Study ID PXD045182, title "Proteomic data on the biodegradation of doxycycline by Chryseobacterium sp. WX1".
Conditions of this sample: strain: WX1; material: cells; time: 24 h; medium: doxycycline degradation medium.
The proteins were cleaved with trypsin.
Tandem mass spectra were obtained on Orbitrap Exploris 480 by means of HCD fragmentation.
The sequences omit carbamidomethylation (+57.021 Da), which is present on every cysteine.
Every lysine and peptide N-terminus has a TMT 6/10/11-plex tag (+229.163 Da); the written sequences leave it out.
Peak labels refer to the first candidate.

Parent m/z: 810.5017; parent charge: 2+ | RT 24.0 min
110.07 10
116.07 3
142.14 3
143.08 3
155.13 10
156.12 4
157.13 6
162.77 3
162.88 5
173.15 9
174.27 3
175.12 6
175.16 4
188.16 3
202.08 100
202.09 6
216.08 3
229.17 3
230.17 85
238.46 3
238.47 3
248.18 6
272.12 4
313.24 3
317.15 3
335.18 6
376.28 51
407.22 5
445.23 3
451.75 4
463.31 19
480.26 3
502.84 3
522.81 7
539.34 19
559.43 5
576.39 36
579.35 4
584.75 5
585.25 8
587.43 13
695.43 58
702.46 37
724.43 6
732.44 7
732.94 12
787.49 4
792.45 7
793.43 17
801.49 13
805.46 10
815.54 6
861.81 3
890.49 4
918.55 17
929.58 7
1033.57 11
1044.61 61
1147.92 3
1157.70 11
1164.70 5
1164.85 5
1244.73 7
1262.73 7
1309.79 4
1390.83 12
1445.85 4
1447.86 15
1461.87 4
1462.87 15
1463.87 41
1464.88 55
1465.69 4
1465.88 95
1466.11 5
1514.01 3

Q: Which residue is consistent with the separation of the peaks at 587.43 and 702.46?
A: The step is 115.03; aspartate (D) has residue mass 115.03 and matches it.

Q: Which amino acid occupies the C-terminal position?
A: The residue is lysine (K).

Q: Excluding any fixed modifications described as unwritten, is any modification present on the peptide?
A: No, none to report.

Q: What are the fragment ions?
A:
  230.17 whole tag
  376.28 y(1)
  463.31 y(2)
  522.81 b(5) 2+
  559.43 a(1)
  576.39 y(3)
  579.35 b(6) 2+
  587.43 b(1)
  702.46 b(2)
  801.49 precursor-H2O 2+
  805.46 y(5)
  815.54 b(3)
  918.55 y(6)
  929.58 b(4)
  1033.57 y(7)
  1044.61 b(5)
  1157.70 b(6)
  1244.73 b(7)

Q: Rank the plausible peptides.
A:
#1 KDLNDISK: 0.99

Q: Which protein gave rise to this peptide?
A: Catalase-peroxidase (katG, A0A411DK29, Chryseobacterium indologenes), residues 3 to 10.

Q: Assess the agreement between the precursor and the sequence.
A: The calculated value is m/z 810.5004, and the resulting error is +1.6 ppm.